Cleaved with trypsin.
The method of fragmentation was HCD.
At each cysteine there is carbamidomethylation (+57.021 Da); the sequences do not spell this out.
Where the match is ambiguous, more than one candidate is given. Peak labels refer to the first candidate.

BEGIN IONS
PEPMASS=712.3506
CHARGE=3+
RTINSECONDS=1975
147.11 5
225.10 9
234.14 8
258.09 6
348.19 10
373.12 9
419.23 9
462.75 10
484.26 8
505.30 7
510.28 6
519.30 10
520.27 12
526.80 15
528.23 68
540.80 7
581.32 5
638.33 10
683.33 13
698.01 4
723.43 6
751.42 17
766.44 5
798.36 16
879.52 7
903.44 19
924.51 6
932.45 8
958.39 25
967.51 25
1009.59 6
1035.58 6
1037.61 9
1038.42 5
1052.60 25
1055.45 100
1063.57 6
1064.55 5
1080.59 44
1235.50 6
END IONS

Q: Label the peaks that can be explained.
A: y1 147.11 | y2 234.14 | y3 348.19 | y4 419.23 | y5 520.27 | y6 683.33 | y7 798.36 | y8 958.39 | y9 1055.45 | y9^2 528.23 | y17^2 903.44 | b10 967.51 | b10^2 484.26 | b11 1080.59 | b11^2 540.80 | y9-NH3 1038.42 | b11-NH3 1063.57 | a11 1052.60 | int(PC) 258.09 | int(PCD) 373.12 | int(PRAGQA) 581.32

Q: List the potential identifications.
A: [+43.0058]-SAKPRAGQAGLPCDYTANSK [99%]

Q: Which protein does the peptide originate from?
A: Major centromere autoantigen B (CENPB, P07199), residues 247 to 266.

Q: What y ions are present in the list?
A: y1, y2, y3, y4, y5, y6, y7, y8, y9 and y17.

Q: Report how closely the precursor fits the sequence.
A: The expected m/z is 712.3481, making the error +3.5 ppm.

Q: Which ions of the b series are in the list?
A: b10 and b11.